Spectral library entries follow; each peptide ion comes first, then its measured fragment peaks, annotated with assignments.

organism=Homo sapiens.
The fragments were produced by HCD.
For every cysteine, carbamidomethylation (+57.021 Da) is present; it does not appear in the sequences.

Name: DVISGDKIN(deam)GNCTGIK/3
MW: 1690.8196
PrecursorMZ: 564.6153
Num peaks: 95
104.671 1
105.656 1
110.072 33
127.087 7
129.103 55 y1-H2O
130.086 8 y1-NH3
130.856 1
132.161 1
136.076 6
139.964 1
142.086 9
145.061 2 int. SG
147.113 14 y1
149.631 1
169.098 3
170.081 2
173.092 1
173.128 2
175.119 2
178.134 1
181.602 1
182.342 1
185.005 1
187.108 100 a2
201.124 6 y4-NH3^2+
215.103 35 b2
221.128 2
223.156 11
225.099 2
226.119 11
239.114 2
244.129 9 int. DK
249.098 1
251.151 18
260.088 2 int. SGD
260.198 2 y2
261.156 6
267.109 5
283.140 7
283.488 1
301.152 3 int. GDK
317.218 6 y3
328.187 3 b3
360.369 2
361.200 2
370.171 2
373.173 5 int. ISGD
388.185 9 int. SGDK
388.211 2
414.234 2 int. GDKI
418.267 3 y4
452.256 1
473.275 2
483.257 6
501.232 2
501.268 16
517.260 2
520.079 1
529.265 1
551.549 2
553.287 9 y10^2+
595.820 5
614.351 7
616.293 3
639.312 9 y12^2+
660.339 14
673.823 6 y13-H2O^2+
682.828 58 y13^2+
687.817 2
713.375 2
721.885 5
729.377 2
730.362 3 y14-H2O^2+
731.354 2 y7-H2O
732.408 2
739.370 37 y14^2+
749.363 21 y7
758.782 2
774.396 2
778.424 8
811.447 2
846.379 3 y8-H2O
847.361 2 y8-NH3
861.449 9
864.388 63 y8
941.466 2
977.474 38 y9
990.497 11
1018.431 2
1069.525 3
1105.446 2
1105.571 2 y10
1182.604 6
1218.545 5
1587.532 2
P(correct): 0.99